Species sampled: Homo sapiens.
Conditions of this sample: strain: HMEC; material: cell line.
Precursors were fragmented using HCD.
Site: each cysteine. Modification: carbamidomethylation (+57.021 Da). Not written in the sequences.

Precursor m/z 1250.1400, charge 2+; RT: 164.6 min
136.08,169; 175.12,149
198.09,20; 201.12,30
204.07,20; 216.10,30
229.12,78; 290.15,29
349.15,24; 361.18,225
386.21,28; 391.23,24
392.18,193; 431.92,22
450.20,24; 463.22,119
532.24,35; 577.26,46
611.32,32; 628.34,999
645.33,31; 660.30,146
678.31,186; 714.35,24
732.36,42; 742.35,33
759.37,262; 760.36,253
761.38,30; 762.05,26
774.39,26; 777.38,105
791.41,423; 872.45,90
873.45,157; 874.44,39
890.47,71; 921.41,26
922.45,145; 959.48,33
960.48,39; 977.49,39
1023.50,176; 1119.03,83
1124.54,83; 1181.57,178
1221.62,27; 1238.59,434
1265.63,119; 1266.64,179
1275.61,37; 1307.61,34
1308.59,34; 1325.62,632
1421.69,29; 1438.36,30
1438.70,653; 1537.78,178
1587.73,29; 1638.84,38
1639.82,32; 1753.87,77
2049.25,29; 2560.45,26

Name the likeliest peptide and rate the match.
1. RKDLYANTVLSGGTTMYPGIADR, good, 95%

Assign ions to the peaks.
136.08 (immonium Y), 175.12 (y1), 198.09 (int(NT-H2O)), 201.12 (int(TV)), 216.10 (int(NT)), 229.12 (int(DL)), 290.15 (y2), 349.15 (int(YAN)), 361.18 (y3), 392.18 (int(DLY)), 450.20 (int(YANT)), 463.22 (int(DLYA)), 628.34 (y6), 774.39 (y7-NH3), 791.41 (y7), 922.45 (y8), 1023.50 (y9), 1124.54 (y10), 1181.57 (y11), 1238.59 (y12), 1307.61 (y13-H2O), 1308.59 (y13-NH3), 1325.62 (y13), 1421.69 (y14-NH3), 1438.70 (y14), 1537.78 (y15)

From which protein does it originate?
Actin, cytoplasmic 2 (ACTG1, P63261), residues 290 to 312; number of other genes with the same peptide: 1.

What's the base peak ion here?
Ion y6 is the peak at m/z 628.34: the last 6 residues (PGIADR), charge 1+.